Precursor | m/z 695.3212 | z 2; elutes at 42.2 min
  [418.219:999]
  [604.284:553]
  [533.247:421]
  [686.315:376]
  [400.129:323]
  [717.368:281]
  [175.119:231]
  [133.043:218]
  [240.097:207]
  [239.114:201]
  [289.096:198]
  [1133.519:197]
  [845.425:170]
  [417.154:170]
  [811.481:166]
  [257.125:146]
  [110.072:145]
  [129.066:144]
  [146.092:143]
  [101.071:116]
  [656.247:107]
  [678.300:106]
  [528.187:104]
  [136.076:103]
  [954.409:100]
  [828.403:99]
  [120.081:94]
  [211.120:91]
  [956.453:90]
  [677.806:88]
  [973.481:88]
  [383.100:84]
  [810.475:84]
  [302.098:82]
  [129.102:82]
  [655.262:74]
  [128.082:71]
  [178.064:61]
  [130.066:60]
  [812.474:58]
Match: QQC(+57.02)QQIAN(+0.98)GWR, 99%
PTMs: carbamidomethylation on C3 and deamidation on N8; Monoisotopic mass: 1388.6255 Da; Precursor error: +1.7 ppm; Bond coverage: 8 of 10; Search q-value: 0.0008; Order not shown by the fragments: G9-W10
Annotation:
175.119: y1
418.219: y3
533.247: y4
604.284: y5
717.368: y6
845.425: y7
973.481: y8
1133.519: y9
257.125: b2
417.154: b3
828.403: y7-17
956.453: y8-17
239.114: b2-18
240.097: b2-17
400.129: b3-17
528.187: b4-17
655.262: b5-18
656.247: b5-17
954.409: b8-18
101.071: a1
686.315: parent-18^2+
289.096: internal-QC(+57.02)
133.043: imm. C(cam)

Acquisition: Peptides were produced with trypsin as the protease. Recorded with HCD fragmentation (instrument: Q Exactive HF).